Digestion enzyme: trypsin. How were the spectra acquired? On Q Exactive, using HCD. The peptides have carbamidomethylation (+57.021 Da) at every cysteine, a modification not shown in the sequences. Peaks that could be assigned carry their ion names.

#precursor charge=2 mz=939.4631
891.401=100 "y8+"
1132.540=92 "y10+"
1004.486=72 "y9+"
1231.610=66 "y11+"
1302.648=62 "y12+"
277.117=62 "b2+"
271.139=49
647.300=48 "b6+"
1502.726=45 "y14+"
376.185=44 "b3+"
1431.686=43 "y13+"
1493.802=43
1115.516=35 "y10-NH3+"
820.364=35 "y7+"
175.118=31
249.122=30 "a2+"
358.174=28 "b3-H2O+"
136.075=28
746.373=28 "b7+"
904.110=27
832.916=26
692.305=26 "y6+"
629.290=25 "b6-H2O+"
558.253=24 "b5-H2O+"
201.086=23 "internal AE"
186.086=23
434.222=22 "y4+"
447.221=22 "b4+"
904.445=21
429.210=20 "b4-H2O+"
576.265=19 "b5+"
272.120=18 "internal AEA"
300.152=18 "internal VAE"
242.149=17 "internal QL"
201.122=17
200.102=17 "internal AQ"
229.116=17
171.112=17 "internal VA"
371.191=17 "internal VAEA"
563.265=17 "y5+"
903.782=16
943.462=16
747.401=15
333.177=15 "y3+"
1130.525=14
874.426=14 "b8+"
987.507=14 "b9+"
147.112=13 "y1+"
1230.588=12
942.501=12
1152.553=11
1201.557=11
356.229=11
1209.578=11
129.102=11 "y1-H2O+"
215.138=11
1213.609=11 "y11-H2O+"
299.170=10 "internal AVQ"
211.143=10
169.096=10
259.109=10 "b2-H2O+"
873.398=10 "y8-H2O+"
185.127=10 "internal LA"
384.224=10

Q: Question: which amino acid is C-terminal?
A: Lysine [K].

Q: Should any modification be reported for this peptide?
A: Nope.

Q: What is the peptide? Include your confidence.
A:
1) EFVAEAVQLAQEETGEK - high